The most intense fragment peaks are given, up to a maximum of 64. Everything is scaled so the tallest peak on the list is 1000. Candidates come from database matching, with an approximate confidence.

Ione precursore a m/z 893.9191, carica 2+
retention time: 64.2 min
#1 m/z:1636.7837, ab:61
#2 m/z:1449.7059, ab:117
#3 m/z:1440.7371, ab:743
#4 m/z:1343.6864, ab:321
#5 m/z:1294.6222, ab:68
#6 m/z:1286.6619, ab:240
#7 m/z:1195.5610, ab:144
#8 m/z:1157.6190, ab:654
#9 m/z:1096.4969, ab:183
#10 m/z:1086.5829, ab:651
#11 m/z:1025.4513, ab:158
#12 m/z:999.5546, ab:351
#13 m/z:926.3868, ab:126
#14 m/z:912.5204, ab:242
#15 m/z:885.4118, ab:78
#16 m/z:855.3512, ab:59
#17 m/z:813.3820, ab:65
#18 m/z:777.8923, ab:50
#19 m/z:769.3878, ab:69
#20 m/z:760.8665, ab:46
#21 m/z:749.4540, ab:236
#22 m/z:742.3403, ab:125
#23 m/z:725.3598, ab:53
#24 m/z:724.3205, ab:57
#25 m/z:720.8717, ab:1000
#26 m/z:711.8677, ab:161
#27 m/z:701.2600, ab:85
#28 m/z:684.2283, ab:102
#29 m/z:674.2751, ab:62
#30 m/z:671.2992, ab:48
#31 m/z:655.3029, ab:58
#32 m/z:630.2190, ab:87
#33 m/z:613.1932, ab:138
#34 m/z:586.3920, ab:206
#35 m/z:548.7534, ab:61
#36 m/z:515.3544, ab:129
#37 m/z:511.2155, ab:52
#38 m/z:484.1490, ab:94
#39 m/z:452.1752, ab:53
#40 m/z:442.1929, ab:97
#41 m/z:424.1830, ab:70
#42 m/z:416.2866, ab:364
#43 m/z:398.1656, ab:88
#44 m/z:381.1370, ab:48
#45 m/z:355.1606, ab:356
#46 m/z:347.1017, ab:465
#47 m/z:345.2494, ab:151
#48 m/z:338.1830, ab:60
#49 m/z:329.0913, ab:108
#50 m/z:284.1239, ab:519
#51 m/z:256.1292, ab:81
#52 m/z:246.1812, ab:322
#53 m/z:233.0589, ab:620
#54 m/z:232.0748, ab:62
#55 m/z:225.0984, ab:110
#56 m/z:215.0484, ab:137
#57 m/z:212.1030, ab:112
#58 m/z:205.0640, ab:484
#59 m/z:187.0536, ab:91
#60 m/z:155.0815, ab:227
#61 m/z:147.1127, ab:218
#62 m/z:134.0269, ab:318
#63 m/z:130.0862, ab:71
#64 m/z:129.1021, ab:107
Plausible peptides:
- C[Carbamidomethyl]AN[Deamidated]PGEASSYYAVAVVK (prob. 0.70)
- something unlisted (prob. 0.30)
Measured neutral mass: 1785.824 Da
Peak assignments:
129.1021	y1-H2O
130.0862	y1-NH3
147.1127	y1
155.0815	int PG
232.0748	b2
246.1812	y2
284.1239	int AN[Deamidated]P
329.0913	b3-H2O
345.2494	y3
347.1017	b3
355.1606	int PGEA
416.2866	y4
442.1929	int PGEAS
484.1490	b5-NH3
515.3544	y5
586.3920	y6
613.1932	b6-NH3
630.2190	b6
684.2283	b7-NH3
701.2600	b7
711.8677	y14-H2O++
720.8717	y14++
749.4540	y7
885.4118	p-NH3++
912.5204	y8
999.5546	y9
1086.5829	y10
1157.6190	y11
1286.6619	y12
1343.6864	y13
1440.7371	y14

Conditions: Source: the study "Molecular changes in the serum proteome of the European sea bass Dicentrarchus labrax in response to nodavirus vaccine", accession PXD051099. The sample under study is from Dicentrarchus labrax. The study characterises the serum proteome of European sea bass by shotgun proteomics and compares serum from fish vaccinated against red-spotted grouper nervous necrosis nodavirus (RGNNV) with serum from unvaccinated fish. The sample was digested using trypsin. The peptides were measured on Orbitrap Exploris 480.